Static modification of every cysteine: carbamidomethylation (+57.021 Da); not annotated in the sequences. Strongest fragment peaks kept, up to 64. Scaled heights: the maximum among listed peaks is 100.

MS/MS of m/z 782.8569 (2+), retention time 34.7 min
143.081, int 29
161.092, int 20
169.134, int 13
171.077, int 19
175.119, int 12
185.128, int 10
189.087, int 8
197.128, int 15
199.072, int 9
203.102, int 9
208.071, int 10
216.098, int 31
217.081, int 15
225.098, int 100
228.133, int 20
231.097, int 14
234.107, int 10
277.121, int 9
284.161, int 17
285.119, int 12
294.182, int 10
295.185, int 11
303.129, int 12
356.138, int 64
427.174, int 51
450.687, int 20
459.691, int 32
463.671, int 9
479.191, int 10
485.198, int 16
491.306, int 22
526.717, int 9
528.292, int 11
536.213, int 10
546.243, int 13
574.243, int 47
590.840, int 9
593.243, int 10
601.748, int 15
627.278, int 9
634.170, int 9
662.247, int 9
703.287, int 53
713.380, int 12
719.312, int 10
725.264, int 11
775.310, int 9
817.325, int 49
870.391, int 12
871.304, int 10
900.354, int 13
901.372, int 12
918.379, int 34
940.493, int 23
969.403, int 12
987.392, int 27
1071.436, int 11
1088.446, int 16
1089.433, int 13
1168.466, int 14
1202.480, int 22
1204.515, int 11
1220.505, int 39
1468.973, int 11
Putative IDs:
* SHMAFENTSTNIAAA: 0.99
Mods: none
Elemental formula: C65H101N19O24S
Calculated monoisotopic mass: 1563.6988 Da
Cleavages seen: 9 of 14
Protein: UTP--glucose-1-phosphate uridylyltransferase (MMYC01_210161, A0A175VPZ3)
Position in protein: 35-49
Species: Madurella mycetomatis
Peak identities: 143.081 y2-H2O, 161.092 y2, 171.077 internal-TS-H2O, 185.128 internal-IA, 189.087 internal-TS, 216.098 internal-NT, 225.098 b2, 228.133 internal-NI, 285.119 internal-NTS-H2O, 303.129 internal-NTS, 356.138 b3, 427.174 b4, 450.687 b8-H2O^2, 459.691 b8^2, 574.243 b5, 601.748 b11-H2O^2, 703.287 b6, 817.325 b7, 918.379 b8, 987.392 b9-H2O, 1088.446 b10-H2O, 1089.433 b10-NH3, 1202.480 b11-H2O, 1220.505 b11

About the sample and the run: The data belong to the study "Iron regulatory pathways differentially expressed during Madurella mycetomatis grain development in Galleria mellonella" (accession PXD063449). This sample is of Madurella mycetomatis origin. Recorded for this sample: strain: MM55; material: mycelia; treatment: iron limitation; time: 7 days; medium: iron-deplete yeast nitrogen base with glucose and glutamine, pH 6.5; extract: SDS lysate, FASP tryptic digest. Enzyme used for proteolysis: trypsin. Data were collected with HCD fragmentation on Q Exactive.